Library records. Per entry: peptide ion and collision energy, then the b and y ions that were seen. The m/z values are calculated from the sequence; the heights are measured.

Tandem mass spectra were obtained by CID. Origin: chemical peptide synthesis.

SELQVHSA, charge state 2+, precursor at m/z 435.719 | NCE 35
177.087	4	y(2)
217.082	57	b(2)
271.140	1	y(5)++
314.146	18	y(3)
327.682	19	y(6)++
330.166	18	b(3)
347.680	3	b(6)++
391.196	11	b(7)++
392.203	4	y(7)++
413.214	31	y(4)
458.225	10	b(4)
541.273	33	y(5)
557.293	10	b(5)
654.357	100	y(6)
694.352	6	b(6)
781.384	1	b(7)
783.400	1	y(7)

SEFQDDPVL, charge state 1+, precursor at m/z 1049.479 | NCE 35
328.223	4	y(3)
364.150	3	b(3)
443.250	4	y(4)
492.209	7	b(4)
558.277	4	y(5)
607.236	5	b(5)
686.336	6	y(6)
722.263	51	b(6)
819.316	3	b(7)
833.404	33	y(7)
918.384	100	b(8)
962.447	1	y(8)

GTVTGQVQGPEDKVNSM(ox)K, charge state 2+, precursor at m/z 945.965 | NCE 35
294.148	4	y(2)
359.193	5	b(4)
381.180	21	y(3)
416.214	5	b(5)
495.223	27	y(4)
532.258	7	y(9)++
544.273	10	b(6)
594.292	6	y(5)
643.341	32	b(7)
649.323	2	b(13)++
674.332	10	y(12)++
698.857	6	b(14)++
722.387	44	y(6)
738.362	12	y(13)++
766.872	10	y(14)++
771.400	30	b(8)
799.394	13	b(16)++
817.396	57	y(15)++
828.421	15	b(9)
837.413	24	y(7)
917.454	19	y(17)++
925.474	16	b(10)
966.456	4	y(8)
1054.516	5	b(11)
1063.509	28	y(9)
1120.530	100	y(10)
1169.543	36	b(12)
1248.589	27	y(11)
1297.638	15	b(13)
1347.657	35	y(12)
1396.707	28	b(14)
1475.716	9	y(13)
1510.750	15	b(15)
1532.737	2	y(14)
1597.782	6	b(16)
1633.785	1	y(15)